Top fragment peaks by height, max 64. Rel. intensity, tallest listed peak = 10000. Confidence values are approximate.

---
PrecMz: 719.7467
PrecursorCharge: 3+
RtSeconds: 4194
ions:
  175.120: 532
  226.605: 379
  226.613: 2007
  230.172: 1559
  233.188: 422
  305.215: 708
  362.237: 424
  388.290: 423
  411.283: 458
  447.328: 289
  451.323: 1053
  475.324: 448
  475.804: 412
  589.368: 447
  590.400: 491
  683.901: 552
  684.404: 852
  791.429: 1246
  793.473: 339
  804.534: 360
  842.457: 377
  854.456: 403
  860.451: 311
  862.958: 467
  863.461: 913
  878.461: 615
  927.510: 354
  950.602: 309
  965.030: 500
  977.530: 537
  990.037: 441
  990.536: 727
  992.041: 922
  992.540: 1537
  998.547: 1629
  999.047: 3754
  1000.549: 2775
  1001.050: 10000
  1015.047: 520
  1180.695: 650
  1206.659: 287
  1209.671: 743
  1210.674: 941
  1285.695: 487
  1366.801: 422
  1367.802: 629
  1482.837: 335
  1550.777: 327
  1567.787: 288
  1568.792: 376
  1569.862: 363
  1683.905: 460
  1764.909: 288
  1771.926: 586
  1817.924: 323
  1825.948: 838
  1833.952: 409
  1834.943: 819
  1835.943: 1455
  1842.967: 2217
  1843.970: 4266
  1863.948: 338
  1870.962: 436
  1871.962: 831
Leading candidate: [TMTpro]-GLNSDSVTEETLRK[TMTpro] (confident)
PTMs: a TMTpro tag on the N-terminus and a TMTpro tag on K14
Calculated mass: 2156.1934 Da
Precursor mass error: +11.5 ppm
Intensity explained: 19%
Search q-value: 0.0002
From protein: Carbamoyl-phosphate synthase [ammonia], mitochondrial (Cps1, Q8C196)
Species: Mus musculus
Fragment assignments:
* 451.323 = y1
* 411.283 = y4^2
* 950.602 = y5
* 475.804 = y5^2
* 1180.695 = y7
* 1366.801 = y9
* 683.901 = y9^2
* 362.237 = b1
* 475.324 = b2
* 589.368 = b3
* 791.429 = b5
* 878.461 = b6
* 977.530 = b7
* 590.400 = y2-17
* 804.534 = y4-17
* 860.451 = b6-18
* 447.328 = a2
* 305.215 = intact tag
* 684.404 = y9^2+i
* 1367.802 = y9+i

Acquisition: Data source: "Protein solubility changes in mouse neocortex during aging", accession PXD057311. Source species: Mus musculus. Experimental condition: run type: fraction series; material: neocortex; fraction: basic pH fraction 64. The protein sample was treated with trypsin for digestion. Acquisition: HCD on Orbitrap Exploris 480.